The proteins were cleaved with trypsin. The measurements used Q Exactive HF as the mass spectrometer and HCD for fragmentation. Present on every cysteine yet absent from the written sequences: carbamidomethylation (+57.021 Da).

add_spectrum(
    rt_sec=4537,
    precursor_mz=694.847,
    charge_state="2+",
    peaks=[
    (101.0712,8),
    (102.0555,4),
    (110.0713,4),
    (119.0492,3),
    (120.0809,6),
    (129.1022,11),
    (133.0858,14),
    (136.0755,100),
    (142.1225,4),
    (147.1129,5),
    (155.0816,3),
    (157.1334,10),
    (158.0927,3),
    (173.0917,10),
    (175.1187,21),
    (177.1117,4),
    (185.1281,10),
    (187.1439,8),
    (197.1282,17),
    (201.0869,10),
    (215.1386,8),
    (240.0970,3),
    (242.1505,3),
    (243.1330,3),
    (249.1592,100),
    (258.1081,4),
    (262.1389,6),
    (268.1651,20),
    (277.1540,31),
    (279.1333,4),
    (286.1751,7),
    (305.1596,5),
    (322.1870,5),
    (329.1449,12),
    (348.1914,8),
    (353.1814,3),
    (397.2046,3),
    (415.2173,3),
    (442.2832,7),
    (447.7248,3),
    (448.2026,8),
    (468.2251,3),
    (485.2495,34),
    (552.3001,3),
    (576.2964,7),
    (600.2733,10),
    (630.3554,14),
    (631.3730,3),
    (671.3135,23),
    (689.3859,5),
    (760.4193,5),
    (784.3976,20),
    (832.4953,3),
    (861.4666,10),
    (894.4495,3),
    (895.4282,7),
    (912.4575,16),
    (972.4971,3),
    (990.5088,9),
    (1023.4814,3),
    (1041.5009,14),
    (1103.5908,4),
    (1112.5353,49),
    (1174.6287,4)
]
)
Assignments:
- 101.07: Imm-Q
- 102.06: Imm-E
- 120.08: Imm-F
- 136.08: Imm-Y
- 157.13: int(IA-CO)
- 158.09: y1-NH3
- 173.09: int(AE-CO)
- 175.12: y1
- 185.13: int(IA)
- 201.09: int(AE)
- 240.10: int(EQ-H2O)
- 242.15: int(QL)
- 249.16: a2
- 258.11: int(EQ)
- 277.15: b2
- 305.16: y2-NH3
- 322.19: y2
- 329.14: int(AEQ)
- 348.19: b3
- 447.72: y7-H2O++
- 468.23: y3-NH3
- 485.25: y3
- 600.27: y4
- 671.31: y5
- 784.40: y6
- 894.45: y7-H2O
- 895.43: y7-NH3
- 912.46: y7
- 1023.48: y8-H2O
- 1041.50: y8
- 1112.54: y9
Suggested sequence: YIAEQLADYFR
Match confidence: 99%
Formula: C65H93N15O19
Calculated mass: 1387.6772 Da
Bonds covered: 9 of 10
Peptide ends: one end was not made by the enzyme